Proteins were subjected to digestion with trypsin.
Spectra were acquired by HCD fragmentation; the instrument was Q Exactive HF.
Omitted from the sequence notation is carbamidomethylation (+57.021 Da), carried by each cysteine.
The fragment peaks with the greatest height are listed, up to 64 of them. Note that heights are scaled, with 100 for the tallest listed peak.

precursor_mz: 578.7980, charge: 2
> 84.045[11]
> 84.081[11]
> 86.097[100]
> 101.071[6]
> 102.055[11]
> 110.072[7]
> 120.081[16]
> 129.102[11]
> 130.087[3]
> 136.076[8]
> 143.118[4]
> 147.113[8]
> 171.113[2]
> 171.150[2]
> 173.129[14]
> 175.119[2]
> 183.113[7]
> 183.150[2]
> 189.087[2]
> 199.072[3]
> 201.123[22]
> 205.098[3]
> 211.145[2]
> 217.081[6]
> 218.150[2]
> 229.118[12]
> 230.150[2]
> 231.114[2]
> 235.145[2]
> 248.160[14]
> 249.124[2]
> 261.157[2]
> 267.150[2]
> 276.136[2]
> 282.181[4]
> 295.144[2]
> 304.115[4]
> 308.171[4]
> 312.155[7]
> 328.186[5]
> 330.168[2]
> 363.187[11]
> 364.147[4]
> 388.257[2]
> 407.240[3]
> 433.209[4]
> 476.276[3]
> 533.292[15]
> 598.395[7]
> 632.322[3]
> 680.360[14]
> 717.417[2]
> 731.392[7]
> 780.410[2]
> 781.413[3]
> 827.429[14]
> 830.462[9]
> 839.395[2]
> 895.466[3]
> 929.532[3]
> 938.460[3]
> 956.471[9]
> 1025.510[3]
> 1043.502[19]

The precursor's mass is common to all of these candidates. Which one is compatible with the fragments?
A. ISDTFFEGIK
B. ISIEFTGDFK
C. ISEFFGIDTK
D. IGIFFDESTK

The answer is ISEFFGIDTK, option C. How many b and y ions match? 4 for A, 4 for B, 12 for C and 4 for D.

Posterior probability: 99%
Annotation: imm(E-H2O) (84.045) | imm(K-NH3) (84.081) | imm(L/I) (86.097) | imm(E) (102.055) | imm(F) (120.081) | y1-H2O (129.102) | y1-NH3 (130.087) | GI-CO internal (143.118) | y1 (147.113) | GI internal (171.113) | a2 (173.129) | b2-H2O (183.113) | SE-CO internal (189.087) | SE-H2O internal (199.072) | b2 (201.123) | FG internal (205.098) | SE internal (217.081) | ID internal (229.118) | y2-H2O (230.150) | y2 (248.160) | y5^2+ (267.150) | FF internal (295.144) | b3-H2O (312.155) | b3 (330.168) | y3 (363.187) | SEF internal (364.147) | FGID internal (433.209) | y4 (476.276) | y5 (533.292) | y6 (680.360) | y7 (827.429) | y8-H2O (938.460) | y8 (956.471) | y9 (1043.502)